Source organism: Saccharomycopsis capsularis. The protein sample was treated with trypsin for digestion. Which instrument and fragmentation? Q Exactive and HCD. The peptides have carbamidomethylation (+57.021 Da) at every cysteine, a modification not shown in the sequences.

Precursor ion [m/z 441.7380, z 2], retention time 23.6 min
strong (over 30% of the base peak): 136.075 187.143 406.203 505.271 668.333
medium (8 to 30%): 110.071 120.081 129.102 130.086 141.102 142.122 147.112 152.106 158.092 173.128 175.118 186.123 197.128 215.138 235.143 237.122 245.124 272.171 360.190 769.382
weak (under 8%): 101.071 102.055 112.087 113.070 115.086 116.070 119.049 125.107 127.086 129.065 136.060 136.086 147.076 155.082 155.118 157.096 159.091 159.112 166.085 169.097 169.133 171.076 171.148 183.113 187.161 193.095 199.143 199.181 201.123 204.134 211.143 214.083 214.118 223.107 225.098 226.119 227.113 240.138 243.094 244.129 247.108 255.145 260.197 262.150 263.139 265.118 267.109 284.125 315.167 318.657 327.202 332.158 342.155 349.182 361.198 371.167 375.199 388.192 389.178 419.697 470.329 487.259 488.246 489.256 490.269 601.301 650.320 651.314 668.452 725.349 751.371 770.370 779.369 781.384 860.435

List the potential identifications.
* LTYVGSSR: 0.99

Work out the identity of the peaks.
* 112.087 = imm(R-NH3)
* 129.102 = int(VG-CO)
* 136.075 = imm(Y)
* 157.096 = int(VG)
* 158.092 = y1-NH3
* 175.118 = y1
* 187.143 = a2
* 197.128 = b2-H2O
* 215.138 = b2
* 226.119 = int(VGS-H2O)
* 235.143 = int(YV-CO)
* 237.122 = int(TY-CO)
* 244.129 = int(VGS)
* 245.124 = y2-NH3
* 247.108 = int(TY-H2O)
* 262.150 = y2
* 263.139 = int(YV)
* 265.118 = int(TY)
* 332.158 = y3-NH3
* 349.182 = y3
* 360.190 = b3-H2O
* 388.192 = y4-H2O
* 389.178 = y4-NH3
* 406.203 = y4
* 487.259 = y5-H2O
* 488.246 = y5-NH3
* 505.271 = y5
* 650.320 = y6-H2O
* 651.314 = y6-NH3
* 668.333 = y6
* 751.371 = y7-H2O
* 769.382 = y7

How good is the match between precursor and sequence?
Referenced to the computed m/z of 441.7376, the error is +0.9 ppm.

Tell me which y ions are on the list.
y1, y2, y3, y4, y5, y6 and y7.

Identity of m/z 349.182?
m/z 349.182 is assigned as y3, that is, the last 3 residues (SSR), charge 1+.

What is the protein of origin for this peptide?
Histone chaperone (DASC09_039720, A0AAV5QPW0, Saccharomycopsis crataegensis), residues 42 to 49.